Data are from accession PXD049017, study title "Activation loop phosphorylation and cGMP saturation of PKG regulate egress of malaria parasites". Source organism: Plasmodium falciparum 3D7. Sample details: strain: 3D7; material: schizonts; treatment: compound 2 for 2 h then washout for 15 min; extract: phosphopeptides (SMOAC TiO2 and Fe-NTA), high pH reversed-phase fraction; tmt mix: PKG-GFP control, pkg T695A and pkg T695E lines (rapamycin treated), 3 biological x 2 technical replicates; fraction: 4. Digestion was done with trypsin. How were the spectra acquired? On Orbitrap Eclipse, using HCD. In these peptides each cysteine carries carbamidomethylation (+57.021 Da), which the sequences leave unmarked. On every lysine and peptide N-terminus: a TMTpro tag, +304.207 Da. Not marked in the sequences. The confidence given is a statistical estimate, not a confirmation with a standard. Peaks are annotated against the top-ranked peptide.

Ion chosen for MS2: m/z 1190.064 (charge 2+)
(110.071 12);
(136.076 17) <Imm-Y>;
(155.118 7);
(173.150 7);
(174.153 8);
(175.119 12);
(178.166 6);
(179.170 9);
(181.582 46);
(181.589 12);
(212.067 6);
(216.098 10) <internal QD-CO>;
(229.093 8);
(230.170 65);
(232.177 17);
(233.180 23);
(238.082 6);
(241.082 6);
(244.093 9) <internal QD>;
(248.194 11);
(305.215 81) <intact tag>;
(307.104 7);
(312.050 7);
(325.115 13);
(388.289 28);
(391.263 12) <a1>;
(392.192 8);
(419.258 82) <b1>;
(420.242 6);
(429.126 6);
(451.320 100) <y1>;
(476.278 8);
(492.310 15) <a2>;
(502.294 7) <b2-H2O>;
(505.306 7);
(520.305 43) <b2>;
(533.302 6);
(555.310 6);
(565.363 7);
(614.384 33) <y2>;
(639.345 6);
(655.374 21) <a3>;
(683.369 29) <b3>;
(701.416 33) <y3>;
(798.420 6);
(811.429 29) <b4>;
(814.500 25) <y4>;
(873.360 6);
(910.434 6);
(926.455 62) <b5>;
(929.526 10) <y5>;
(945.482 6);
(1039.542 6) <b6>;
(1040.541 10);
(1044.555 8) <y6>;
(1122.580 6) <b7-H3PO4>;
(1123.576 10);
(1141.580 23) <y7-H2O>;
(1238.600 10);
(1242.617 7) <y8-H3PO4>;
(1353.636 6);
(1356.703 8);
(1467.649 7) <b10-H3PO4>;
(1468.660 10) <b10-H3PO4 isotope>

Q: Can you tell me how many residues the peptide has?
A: The peptide is 14 residues long.

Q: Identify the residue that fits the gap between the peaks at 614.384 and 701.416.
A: The gap equals 87.032 and corresponds to serine (S), which has a residue mass of 87.032.

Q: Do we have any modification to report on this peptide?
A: Yes. To report: phosphorylation on T7.

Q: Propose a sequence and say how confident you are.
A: NTYQDIT(+79.97)DDDLSYK
Assignment confidence: 0.99

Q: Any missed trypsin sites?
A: The peptide contains none.

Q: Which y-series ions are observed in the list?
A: y1, y2, y3, y4, y5 and y6.

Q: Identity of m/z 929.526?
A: For m/z 929.526, the assignment is y5: the last 5 residues (DLSYK), charge 1+.